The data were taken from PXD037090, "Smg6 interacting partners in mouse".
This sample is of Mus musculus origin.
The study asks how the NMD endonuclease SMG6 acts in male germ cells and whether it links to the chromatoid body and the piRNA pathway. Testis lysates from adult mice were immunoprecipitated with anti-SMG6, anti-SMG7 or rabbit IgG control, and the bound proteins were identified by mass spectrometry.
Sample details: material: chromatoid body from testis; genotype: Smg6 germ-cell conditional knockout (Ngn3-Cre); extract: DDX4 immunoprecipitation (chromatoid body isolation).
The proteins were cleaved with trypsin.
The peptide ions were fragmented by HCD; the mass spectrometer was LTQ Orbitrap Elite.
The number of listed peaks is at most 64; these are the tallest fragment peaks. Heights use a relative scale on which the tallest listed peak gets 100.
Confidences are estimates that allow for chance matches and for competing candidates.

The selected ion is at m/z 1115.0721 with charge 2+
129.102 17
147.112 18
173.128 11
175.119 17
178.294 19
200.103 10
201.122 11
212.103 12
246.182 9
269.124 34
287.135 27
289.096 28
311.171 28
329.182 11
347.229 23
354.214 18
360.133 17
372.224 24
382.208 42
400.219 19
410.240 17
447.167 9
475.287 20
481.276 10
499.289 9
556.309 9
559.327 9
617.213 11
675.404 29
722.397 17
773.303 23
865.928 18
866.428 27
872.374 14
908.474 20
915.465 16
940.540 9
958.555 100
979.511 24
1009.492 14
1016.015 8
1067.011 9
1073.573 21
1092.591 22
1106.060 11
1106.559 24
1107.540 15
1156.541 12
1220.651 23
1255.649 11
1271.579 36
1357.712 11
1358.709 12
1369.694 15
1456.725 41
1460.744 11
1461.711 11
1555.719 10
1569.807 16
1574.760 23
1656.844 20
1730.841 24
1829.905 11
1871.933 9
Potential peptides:
1. AGASIVGVNCHFDPSVSLQTVK (prob. 99%)
Calculated monoisotopic mass: 2228.1260 Da
Error: +1.7 ppm
Intensity explained: 61%
Source protein: Betaine--homocysteine S-methyltransferase 1 (Bhmt, O35490)
Protein positions: 208-229
Organism: Mus musculus
Order taken from the database: A1-A3, N9-C10, P14-V16, S17-L18
Labelled peaks: 129.10 [y1-18] | 147.11 [y1] | 173.13 [int(SI-28)] | 200.10 [b3] | 201.12 [int(SI)] | 246.18 [y2] | 269.12 [b4-18] | 287.14 [b4] | 311.17 [int(SLQ-18)] | 329.18 [int(SLQ)] | 347.23 [y3] | 372.22 [a5] | 382.21 [b5-18] | 400.22 [b5] | 475.29 [y4] | 481.28 [b6-18] | 499.29 [b6] | 556.31 [b7] | 675.40 [y6] | 865.93 [y16^2] | 866.43 [y16^2 isotope] | 915.47 [y17^2] | 940.54 [y9-18] | 958.56 [y9] | 1009.49 [b11] | 1073.57 [y10] | 1106.06 [prec-18^2] | 1106.56 [prec-17^2] | 1220.65 [y11] | 1271.58 [b13] | 1357.71 [y12] | 1358.71 [y12 isotope] | 1574.76 [y14] | 1730.84 [y16] | 1829.91 [y17]